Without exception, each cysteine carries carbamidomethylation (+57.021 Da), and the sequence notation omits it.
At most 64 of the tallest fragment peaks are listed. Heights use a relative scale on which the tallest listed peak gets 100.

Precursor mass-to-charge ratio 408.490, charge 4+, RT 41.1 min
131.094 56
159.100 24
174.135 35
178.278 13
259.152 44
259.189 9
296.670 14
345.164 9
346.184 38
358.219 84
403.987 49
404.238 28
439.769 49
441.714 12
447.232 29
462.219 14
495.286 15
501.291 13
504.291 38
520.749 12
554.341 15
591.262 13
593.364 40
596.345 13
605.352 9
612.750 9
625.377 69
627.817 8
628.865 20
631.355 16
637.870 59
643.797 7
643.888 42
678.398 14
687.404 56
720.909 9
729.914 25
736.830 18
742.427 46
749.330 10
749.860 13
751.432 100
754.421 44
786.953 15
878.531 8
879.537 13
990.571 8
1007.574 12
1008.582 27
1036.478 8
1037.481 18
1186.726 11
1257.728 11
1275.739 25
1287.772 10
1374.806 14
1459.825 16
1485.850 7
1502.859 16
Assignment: RSPVPARPLPPTSQK - high, 99%
Elemental formula: C72H123N23O20 | Calculated mass: 1629.9315 Da | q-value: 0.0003 | Protein: Protein LSM14 homolog A (Lsm14a, Q8K2F8) | Location: 215-229 | Protein's organism: Mus musculus | Neutral mass: 1629.931 Da
Explained peaks: 131.09 z1, 174.14 c1, 259.15 z2, 346.18 z3, 358.22 c3, 439.77 c8++, 447.23 z4, 501.29 c14+++, 504.29 z9++, 554.34 c5, 593.36 c11++, 625.38 c6, 637.87 z12++, 643.89 c12++, 687.40 c13++, 729.91 z14++, 751.43 c14++, 754.42 z7, 878.53 c8, 1007.57 z9, 1008.58 z9+H, 1275.74 z12+H, 1459.83 z14+H

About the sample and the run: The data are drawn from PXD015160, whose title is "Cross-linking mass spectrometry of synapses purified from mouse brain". The sample is from Mus musculus. The sample: material: hippocampal synaptosomes; treatment: DSSO cross-linking. The digestion used trypsin. Precursors were fragmented using ETD; instrument: LTQ Orbitrap.